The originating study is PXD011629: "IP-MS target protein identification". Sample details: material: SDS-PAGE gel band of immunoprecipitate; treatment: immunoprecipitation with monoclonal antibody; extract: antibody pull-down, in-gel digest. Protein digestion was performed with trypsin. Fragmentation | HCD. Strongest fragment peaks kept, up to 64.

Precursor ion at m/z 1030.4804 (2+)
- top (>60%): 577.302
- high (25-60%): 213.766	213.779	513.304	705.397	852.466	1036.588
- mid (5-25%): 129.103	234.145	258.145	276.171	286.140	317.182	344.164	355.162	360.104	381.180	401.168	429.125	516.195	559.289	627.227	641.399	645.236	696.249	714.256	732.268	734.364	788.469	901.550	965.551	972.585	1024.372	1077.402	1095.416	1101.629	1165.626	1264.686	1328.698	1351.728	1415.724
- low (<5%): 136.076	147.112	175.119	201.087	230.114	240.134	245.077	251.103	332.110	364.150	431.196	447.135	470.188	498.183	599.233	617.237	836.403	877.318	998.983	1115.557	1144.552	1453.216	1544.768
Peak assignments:
147.11	y1
234.15	y2
381.18	y3
577.30	y5
705.40	y6
852.47	y7
965.55	y8
1036.59	y9
1165.63	y10
1328.70	y11
1415.72	y12
1544.77	y13
286.14	b3
401.17	b4
516.20	b5
645.24	b6
732.27	b7
1024.37	b9
1095.42	b10
129.10	y1-H2O
317.18	y3-CH4SO
364.15	y3-NH3
513.30	y5-CH4SO
559.29	y5-H2O
641.40	y6-CH4SO
788.47	y7-CH4SO
901.55	y8-CH4SO
972.59	y9-CH4SO
1101.63	y10-CH4SO
1351.73	y12-CH4SO
498.18	b5-H2O
627.23	b6-H2O
714.26	b7-H2O
877.32	b8-H2O
1077.40	b10-H2O
258.15	a3
617.24	a6
201.09	internal EA
245.08	internal DE
251.10	internal SY
276.17	internal FK
332.11	internal DES
344.16	internal PVM(+15.99)
360.10	internal DDE
431.20	internal PVM(+15.99)S
447.14	internal DDES
136.08	imm(Y)
Putative peptide: DGIDDESYEAIFKPVM(+15.99)SK
Probability correct: 99%
Mods: oxidation on M16
Formula: C90H138N20O33S
Precursor error: +0.3 ppm
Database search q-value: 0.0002
Taxon: Homo sapiens
Stretches of unproven order: D1-I3, P14-V15